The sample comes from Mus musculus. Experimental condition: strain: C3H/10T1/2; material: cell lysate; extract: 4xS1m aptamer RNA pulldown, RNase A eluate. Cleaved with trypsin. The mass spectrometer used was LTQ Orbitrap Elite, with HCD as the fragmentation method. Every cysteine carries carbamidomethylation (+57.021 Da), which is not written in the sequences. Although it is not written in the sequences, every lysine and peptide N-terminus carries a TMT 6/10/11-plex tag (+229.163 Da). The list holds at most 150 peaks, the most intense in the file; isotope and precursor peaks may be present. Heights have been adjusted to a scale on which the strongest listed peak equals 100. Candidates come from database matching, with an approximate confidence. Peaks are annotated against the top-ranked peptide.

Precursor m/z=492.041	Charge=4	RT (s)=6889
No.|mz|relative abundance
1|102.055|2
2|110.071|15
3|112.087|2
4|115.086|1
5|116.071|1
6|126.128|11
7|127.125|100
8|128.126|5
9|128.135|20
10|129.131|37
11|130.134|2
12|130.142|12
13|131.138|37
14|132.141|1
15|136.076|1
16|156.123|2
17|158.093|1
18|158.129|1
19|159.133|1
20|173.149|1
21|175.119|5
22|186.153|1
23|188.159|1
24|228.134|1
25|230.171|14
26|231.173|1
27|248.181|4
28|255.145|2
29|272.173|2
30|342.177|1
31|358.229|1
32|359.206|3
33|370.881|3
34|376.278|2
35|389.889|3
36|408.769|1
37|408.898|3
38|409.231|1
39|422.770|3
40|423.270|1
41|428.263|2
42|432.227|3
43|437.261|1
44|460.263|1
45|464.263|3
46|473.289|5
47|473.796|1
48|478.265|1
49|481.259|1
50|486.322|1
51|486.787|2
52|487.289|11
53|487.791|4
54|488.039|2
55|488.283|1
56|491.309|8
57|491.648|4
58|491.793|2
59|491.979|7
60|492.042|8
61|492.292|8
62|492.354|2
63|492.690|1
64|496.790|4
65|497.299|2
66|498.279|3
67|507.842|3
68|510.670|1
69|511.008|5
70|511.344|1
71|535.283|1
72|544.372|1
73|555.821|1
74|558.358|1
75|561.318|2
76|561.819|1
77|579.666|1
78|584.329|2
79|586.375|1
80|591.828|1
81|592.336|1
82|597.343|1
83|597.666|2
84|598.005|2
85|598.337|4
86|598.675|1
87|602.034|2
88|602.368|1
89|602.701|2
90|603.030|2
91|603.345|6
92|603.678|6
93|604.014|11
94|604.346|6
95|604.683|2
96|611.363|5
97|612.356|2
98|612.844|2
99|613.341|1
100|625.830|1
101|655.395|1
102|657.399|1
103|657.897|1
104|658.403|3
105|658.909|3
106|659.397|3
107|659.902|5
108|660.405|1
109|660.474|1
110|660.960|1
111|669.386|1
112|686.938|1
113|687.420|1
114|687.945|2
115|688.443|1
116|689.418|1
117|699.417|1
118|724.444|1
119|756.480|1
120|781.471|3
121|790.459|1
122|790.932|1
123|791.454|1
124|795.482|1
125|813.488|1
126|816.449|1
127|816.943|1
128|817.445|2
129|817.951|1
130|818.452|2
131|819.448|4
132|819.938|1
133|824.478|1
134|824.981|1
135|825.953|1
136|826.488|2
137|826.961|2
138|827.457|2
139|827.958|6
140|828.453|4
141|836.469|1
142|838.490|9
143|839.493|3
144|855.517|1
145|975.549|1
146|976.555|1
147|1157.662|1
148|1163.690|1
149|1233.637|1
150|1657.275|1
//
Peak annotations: 175.12 [y(1) +R], 272.17 [y(2) +P], 359.21 [y(3) +S], 855.52 [y(8)], 428.26 [y(8)^2], 496.79 [y(9)^2 +H], 561.32 [y(10)^2 +E], 625.83 [y(11)^2 +E], 358.23 [b(2) +GA], 422.77 [b(4)^2 +KE], 487.29 [b(5)^2 +E], 555.82 [b(6)^2 +H], 370.88 [b(6)^3], 584.33 [b(7)^2 +G], 389.89 [b(7)^3], 612.84 [b(8)^2 +G], 408.90 [b(8)^3], 669.39 [b(9)^2 +L], 158.09 [y(1)-NH3], 255.15 [y(2)-NH3], 342.18 [y(3)-NH3], 497.30 [y(4)-H2O], 498.28 [y(4)-NH3], 611.36 [y(5)-NH3], 724.44 [y(6)-NH3], 781.47 [y(7)-NH3], 838.49 [y(8)-NH3], 975.55 [y(9)-NH3], 488.28 [y(9)-NH3^2], 1233.64 [y(11)-NH3], 492.04 [precursor^4], 228.13 [int GGL], 102.06 [imm(E)], 110.07 [imm(H)], 112.09 [imm(R-NH3)], 230.17 [cleaved tag], 126.13 [reporter], 127.13 [reporter], 128.13 [reporter], 128.14 [reporter], 129.13 [reporter], 130.13 [reporter], 130.14 [reporter], 131.14 [reporter], 132.14 [reporter iso1], 231.17 [cleaved tag iso1], 409.23 [b(8)^3 iso1], 423.27 [b(4)^2 iso1], 487.79 [b(5)^2 iso1], 492.29 [precursor^4 iso1], 561.82 [y(10)^2 iso1], 613.34 [b(8)^2 iso1], 839.49 [y(8)-NH3 iso1], 976.56 [y(9)-NH3 iso1]
Candidate: GAKEEHGGLIRSPR
Probability correct: 0.99
Alternative assignments: none close
Mods: only the fixed ones
Chemical formula: C79[13C]8H147N25[15N]2O24
Calculated monoisotopic mass: 1964.1321 Da
Share of listed intensity explained: 65%
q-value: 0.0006
Source protein: Splicing factor U2AF 65 kDa subunit (U2af2, P26369)
Residues: 68-81
Residues whose order the peaks leave open: G1-A2, I10-R11